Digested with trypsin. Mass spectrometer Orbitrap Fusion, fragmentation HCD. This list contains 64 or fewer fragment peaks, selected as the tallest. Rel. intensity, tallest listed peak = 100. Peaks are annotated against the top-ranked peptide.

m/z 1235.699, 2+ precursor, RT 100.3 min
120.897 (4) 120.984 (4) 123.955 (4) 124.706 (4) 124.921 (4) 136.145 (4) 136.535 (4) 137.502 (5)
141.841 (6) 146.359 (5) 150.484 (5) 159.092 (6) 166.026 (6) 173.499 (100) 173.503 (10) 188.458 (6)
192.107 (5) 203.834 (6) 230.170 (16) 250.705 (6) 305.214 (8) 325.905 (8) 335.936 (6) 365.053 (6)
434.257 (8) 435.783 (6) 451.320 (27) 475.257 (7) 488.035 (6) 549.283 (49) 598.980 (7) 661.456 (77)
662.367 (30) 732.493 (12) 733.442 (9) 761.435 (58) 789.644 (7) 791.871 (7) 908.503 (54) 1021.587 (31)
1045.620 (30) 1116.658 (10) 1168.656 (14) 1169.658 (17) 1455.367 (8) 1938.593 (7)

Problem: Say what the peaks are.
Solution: 159.092: immonium W, 305.214: intact tag, 434.257: b1, 451.320: y1, 475.257: int DLVF, 549.283: b2, 661.456: y3, 662.367: b3, 732.493: y4, 733.442: a4, 761.435: b4, 908.503: b5, 1021.587: b6, 1045.620: y7, 1116.658: y8, 1168.656: b7, 1169.658: b7 isotope

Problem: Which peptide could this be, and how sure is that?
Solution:
1. (tmtpro)-EDLVFIFWAPESAPLK(tmtpro) (99%)